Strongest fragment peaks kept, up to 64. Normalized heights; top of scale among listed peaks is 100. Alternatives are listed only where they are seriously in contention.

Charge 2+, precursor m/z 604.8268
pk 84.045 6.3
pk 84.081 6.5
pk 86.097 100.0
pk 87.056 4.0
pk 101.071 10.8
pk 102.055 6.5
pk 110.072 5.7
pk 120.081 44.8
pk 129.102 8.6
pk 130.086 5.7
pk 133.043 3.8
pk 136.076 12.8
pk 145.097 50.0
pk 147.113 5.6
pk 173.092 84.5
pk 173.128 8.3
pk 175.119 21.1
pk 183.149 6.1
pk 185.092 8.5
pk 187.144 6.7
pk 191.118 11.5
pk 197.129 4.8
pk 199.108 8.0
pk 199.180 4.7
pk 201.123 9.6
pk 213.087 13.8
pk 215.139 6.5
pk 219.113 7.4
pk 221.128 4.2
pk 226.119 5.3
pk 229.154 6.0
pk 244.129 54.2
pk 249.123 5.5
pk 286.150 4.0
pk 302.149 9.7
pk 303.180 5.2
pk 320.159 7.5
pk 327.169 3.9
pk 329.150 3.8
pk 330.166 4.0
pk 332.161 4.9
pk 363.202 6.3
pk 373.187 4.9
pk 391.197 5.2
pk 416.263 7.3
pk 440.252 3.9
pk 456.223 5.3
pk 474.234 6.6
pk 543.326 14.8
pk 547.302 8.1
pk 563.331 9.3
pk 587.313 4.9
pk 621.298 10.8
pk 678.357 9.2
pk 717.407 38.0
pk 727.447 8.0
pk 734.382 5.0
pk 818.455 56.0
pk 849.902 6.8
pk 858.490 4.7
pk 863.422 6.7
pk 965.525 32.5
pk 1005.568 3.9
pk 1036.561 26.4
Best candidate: TAAFTIGMLQR
Assignment confidence: 99%
Elemental formula: C53H89N15O15S
Calculated monoisotopic mass: 1207.6383 Da
Mass error: +0.6 ppm
Share of listed intensity explained: 74%
Species: Giardia intestinalis
Peak identities:
  84.05 Imm-Q-NH3
  86.10 Imm-L/I
  101.07 Imm-Q
  120.08 Imm-F
  145.10 a2
  173.09 b2
  175.12 y1
  187.14 internal-TI-CO
  191.12 internal-AF-CO
  197.13 internal-TI-H2O
  215.14 internal-TI
  219.11 internal-AF
  221.13 internal-FT-CO
  226.12 b3-H2O
  244.13 b3
  249.12 internal-FT
  286.15 y2-NH3
  302.15 internal-AFT-H2O
  303.18 y2
  320.16 internal-AFT
  363.20 a4
  373.19 b4-H2O
  391.20 b4
  416.26 y3
  474.23 b5-H2O
  547.30 y4
  587.31 b6-H2O
  717.41 y6
  818.46 y7
  965.53 y8
  1036.56 y9

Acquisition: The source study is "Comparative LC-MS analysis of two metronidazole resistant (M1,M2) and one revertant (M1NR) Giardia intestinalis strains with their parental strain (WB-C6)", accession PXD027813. The sample was taken from Giardia lamblia ATCC 50803. The sample: material: trophozoite cells; medium: TYI-S-33; strain: WB-C6; genotype: parental, metronidazole sensitive. enzyme=trypsin. Fragmentation by HCD; spectra measured on Q Exactive Plus.